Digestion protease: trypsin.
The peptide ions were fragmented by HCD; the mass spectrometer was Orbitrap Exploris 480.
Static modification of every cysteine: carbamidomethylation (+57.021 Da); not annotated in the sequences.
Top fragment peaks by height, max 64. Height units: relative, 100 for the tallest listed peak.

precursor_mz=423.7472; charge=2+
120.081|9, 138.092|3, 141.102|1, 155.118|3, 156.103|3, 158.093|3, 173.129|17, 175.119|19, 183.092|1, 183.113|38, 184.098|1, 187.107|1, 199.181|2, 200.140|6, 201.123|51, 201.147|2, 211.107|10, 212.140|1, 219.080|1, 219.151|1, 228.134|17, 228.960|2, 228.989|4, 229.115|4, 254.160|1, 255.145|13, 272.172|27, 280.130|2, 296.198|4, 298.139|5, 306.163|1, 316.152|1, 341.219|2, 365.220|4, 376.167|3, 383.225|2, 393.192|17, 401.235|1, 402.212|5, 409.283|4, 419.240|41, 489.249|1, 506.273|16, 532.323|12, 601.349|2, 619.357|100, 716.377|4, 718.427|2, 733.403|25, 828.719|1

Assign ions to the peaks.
{"y1": 175.119, "y2": 306.163, "y3": 393.192, "y4": 506.273, "y5": 619.357, "y6": 733.403, "b2": 228.134, "b3": 341.219, "y1-17": 158.093, "y3-17": 376.167, "y4-17": 489.249, "y5-18": 601.349, "y6-17": 716.377, "b2-17": 211.107, "a2": 200.140, "IS-28 internal": 173.129, "IS-18 internal": 183.113, "IS internal": 201.123, "SM internal": 219.080}

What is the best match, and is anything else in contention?
INLISMR (firm)
Further peaks fit a co-eluting peptide: EVSLFPR (2+, m/z 424.24): y2 272.172, b3 316.152, y3 419.240, y4 532.323, y6 718.427